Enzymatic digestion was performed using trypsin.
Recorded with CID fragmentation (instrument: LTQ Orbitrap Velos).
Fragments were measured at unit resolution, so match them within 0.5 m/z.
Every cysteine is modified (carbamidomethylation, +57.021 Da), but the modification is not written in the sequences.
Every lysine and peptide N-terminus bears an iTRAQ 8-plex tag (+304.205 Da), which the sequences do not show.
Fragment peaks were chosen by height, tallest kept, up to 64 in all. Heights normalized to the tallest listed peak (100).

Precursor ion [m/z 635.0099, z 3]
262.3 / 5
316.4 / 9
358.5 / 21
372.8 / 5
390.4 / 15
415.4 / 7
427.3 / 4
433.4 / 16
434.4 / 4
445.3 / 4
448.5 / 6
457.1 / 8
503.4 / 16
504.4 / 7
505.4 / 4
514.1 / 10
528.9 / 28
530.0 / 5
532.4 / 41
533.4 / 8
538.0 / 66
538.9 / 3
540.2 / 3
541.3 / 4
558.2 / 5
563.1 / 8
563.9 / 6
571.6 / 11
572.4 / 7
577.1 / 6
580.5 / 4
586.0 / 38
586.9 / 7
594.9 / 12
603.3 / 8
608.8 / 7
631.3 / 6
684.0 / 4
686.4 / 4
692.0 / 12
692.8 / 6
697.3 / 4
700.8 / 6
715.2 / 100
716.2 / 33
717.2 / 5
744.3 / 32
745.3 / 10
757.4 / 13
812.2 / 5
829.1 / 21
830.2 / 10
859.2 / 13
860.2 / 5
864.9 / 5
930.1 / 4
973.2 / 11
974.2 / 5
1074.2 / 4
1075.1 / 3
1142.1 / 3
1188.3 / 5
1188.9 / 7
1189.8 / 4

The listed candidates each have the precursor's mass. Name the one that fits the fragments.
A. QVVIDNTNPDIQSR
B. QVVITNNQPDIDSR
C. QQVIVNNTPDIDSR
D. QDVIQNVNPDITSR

A. Per candidate, the matched b and y ions number 18 for A, 10 for B, 2 for C and 3 for D.

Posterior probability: 99%
Annotation: y6 at 715.2 | b7++ at 538.0 | b2 at 532.4 | b8-H2O++ at 586.0 | y6 iso1 at 716.2 | b4 at 744.3 | b7-H2O++ at 528.9 | y6++ at 358.5 | y7 at 829.1 | y4 at 503.4 | y3 at 390.4 | b11++ at 757.4 | b5 at 859.2 | b10-H2O++ at 692.0 | b8++ at 594.9 | b6 at 973.2 | y7 iso1 at 830.2 | b4 iso1 at 745.3 | b3++ at 316.4 | a3 at 603.3 | b2 iso1 at 533.4 | y7++ at 415.4 | b10++ at 700.8 | b3 at 631.3 | b6 iso1 at 974.2 | b5 iso1 at 860.2 | b13++ at 864.9 | y6-H2O at 697.3 | y12++ at 686.4